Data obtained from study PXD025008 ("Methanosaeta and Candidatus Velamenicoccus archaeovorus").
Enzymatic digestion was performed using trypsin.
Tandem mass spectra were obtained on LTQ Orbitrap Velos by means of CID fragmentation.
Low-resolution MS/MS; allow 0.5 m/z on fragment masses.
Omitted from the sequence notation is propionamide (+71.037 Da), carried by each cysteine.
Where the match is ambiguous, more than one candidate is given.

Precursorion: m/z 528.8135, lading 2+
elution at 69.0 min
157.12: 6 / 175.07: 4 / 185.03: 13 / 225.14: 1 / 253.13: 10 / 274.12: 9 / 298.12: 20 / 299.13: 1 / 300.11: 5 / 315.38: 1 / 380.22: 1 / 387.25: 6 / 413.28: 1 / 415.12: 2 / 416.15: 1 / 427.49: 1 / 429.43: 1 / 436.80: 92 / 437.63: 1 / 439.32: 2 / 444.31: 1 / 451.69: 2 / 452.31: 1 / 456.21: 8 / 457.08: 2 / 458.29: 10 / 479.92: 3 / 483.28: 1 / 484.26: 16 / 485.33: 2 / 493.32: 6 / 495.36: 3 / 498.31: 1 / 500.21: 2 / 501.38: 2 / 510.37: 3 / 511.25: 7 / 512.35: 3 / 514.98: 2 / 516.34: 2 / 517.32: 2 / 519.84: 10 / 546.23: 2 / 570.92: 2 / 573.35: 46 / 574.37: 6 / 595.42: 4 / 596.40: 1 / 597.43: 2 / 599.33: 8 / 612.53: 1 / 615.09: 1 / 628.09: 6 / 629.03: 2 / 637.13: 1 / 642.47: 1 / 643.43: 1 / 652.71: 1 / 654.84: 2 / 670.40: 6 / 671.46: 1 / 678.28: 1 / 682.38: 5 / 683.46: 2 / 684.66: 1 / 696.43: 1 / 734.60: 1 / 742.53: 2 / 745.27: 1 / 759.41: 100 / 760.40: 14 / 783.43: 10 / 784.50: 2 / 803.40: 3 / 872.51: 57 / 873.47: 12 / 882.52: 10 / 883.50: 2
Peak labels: [(175.07, "y1 +R"), (274.12, "y2 +V"), (387.25, "y3 +L"), (458.29, "y4 +A"), (573.35, "y5 +D"), (759.41, "y6 +W"), (872.51, "y7 +L"), (436.80, "y7++"), (493.32, "y8++ +L"), (185.03, "b2 +AL"), (298.12, "b3 +L"), (484.26, "b4 +W"), (599.33, "b5 +D"), (670.40, "b6 +A"), (783.43, "b7 +L"), (882.52, "b8 +V"), (456.21, "a4"), (519.84, "parent-H2O++"), (485.33, "b4 M+1"), (574.37, "y5 M+1"), (671.46, "b6 M+1"), (760.40, "y6 M+1"), (784.50, "b7 M+1"), (873.47, "y7 M+1"), (883.50, "b8 M+1")]
Putative peptide: ALLWDALVR
Confidence: 99%
Alternatives: none
PTMs: none; Monoisotopic mass: 1055.6128 Da; Intensity explained: 80%; Backbone bonds with an ion: 8 of 8; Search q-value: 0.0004